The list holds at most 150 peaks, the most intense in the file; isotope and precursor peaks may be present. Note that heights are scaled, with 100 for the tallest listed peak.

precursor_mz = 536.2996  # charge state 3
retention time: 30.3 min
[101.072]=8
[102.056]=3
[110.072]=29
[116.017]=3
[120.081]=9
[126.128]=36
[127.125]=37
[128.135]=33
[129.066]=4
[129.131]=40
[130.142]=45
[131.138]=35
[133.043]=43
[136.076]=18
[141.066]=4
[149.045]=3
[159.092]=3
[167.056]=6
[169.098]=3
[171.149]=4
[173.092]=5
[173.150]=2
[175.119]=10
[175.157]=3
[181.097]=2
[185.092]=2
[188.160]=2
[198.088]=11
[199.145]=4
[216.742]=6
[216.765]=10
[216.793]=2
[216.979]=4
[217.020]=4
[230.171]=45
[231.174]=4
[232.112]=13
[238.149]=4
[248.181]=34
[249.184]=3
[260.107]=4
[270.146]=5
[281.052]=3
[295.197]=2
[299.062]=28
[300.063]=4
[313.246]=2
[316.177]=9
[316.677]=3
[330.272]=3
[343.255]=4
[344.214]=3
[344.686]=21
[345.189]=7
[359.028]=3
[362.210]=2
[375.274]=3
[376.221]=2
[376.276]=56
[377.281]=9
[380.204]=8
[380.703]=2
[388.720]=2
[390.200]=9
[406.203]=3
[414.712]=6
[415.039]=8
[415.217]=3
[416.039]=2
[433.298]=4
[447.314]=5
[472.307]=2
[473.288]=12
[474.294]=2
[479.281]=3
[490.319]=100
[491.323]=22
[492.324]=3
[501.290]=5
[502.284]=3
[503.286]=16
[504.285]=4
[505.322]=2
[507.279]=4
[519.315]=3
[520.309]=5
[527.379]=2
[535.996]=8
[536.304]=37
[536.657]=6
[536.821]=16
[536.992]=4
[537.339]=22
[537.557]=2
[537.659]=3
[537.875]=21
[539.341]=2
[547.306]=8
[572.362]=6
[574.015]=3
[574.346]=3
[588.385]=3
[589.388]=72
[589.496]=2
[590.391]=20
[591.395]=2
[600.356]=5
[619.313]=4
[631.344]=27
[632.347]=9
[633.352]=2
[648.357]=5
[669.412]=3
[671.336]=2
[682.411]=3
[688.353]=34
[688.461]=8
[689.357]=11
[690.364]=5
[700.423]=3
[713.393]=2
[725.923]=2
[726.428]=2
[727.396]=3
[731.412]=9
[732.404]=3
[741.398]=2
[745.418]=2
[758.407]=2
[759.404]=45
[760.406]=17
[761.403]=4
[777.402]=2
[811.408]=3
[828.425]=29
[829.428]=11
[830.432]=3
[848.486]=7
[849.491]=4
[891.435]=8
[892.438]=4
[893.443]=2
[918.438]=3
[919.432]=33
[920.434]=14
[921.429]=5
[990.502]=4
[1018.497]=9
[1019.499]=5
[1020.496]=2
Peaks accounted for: y1 +K[+229.1629] = 376.276, y2 +N = 490.319, y3 +V = 589.388, y3(2+) = 295.197, y4 +V = 688.461, y5 +C[+57.0215] = 848.486, b1 +[+229.1629]-C[+57.0215] = 390.200, b2 +L = 503.286, b3 +Q = 631.344, b5 +GA = 759.404, b6 +C[+57.0215] = 919.432, b7 +V = 1018.497, y2-H2O = 472.307, y2-NH3 = 473.288, y3-NH3 = 572.362, b4-NH3 = 671.336, b5-H2O = 741.398, a1 = 362.210, a5 = 731.412, a6 = 891.435, a7 = 990.502, int(GA) = 129.066, int(VV-CO) = 171.149, int(VV) = 199.145, int(C[+57.0215]V-CO) = 232.112, int(C[+57.0215]V) = 260.107, immonium Q = 101.072, immonium C(cam) = 133.043, whole tag = 230.171, reporter ion = 126.128, reporter ion = 127.125, reporter ion = 128.135, reporter ion = 129.131, reporter ion = 130.142, reporter ion = 131.138, whole tag isotope = 231.174, y1 isotope = 377.281, y2-NH3 isotope = 474.294, y2 isotope = 491.323, y2 2nd isotope = 492.324, b2 isotope = 504.285, y3 isotope = 590.391, y3 2nd isotope = 591.395, b3 isotope = 632.347, b3 2nd isotope = 633.352, b5 isotope = 760.406, b5 2nd isotope = 761.403, y5 isotope = 849.491, a6 isotope = 892.438, a6 2nd isotope = 893.443, b6 isotope = 920.434, b7 isotope = 1019.499, b7 2nd isotope = 1020.496
Call: [+229.1629]-C[+57.0215]LQGAC[+57.0215]VVNK[+229.1629] [0.99]
Modified residues: a TMT 6/10/11-plex tag on the N-terminus, carbamidomethylation on C1, carbamidomethylation on C6 and a TMT 6/10/11-plex tag on K10
Molecular formula: C62[13C]8H121N17[15N]2O19S2
Theoretical neutral mass: 1605.8737 Da
Intensity explained: 59%
Cleavages seen: 8 of 9
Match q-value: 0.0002
Species: Rattus norvegicus
Residues whose order the peaks leave open: G4-A5

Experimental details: Sample: Rattus norvegicus. Sample details: material: adenohypophysis; multiplexed conditions: negative control and GnRH (gonadorelin) treated. Proteolytic enzyme: trypsin. The mass spectrometer used was Q Exactive HF, with HCD as the fragmentation method.